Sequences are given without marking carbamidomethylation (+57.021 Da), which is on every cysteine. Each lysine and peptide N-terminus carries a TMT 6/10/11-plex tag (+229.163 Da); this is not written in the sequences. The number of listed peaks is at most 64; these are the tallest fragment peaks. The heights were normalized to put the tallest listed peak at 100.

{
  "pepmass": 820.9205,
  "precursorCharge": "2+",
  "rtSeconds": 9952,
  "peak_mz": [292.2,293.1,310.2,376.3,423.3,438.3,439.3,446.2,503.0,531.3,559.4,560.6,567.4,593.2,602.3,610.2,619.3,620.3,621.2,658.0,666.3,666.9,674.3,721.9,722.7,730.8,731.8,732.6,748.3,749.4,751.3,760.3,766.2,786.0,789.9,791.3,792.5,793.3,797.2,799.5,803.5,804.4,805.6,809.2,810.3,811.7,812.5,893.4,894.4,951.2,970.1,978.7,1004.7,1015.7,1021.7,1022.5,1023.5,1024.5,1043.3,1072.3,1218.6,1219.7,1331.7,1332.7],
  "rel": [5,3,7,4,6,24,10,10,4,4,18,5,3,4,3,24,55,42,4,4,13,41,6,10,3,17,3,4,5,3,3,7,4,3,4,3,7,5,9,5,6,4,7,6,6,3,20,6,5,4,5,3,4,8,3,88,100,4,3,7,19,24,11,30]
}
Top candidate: AYEAQTEPVLQY [firm]
Modified residues: only the fixed ones | Formula: C72[13C]4H114N15[15N]O24 | Matched intensity: 30% | Cleavages seen: 6 of 11 | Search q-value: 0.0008 | Protein's organism: Rattus norvegicus | Precursor neutral mass: 1639.826 Da | Residues the ladder does not order: A1-E3, A4-Q5, P8-V9, Q11-Y12
Peaks accounted for: 292.2 y2-H2O, 310.2 y2, 423.3 y3, 446.2 b2-H2O, 593.2 b3, 602.3 y5-NH3, 619.3 y5, 748.3 y6, 749.4 y6 isotope, 792.5 b5, 893.4 b6, 1022.5 b7, 1218.6 b9, 1331.7 b10

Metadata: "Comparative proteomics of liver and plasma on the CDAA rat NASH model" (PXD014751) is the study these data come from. The biological material was derived from Rattus norvegicus. Sample conditions: strain: Han Wistar (RjHan:WI); time: 12 weeks on diet; diet: CDAA and CSAA animals mixed in one TMT plex. The peptides come from proteins digested with trypsin. The instrument in this experiment was Orbitrap Fusion Lumos; ions were fragmented by CID. Fragment m/z values are accurate only to about 0.5.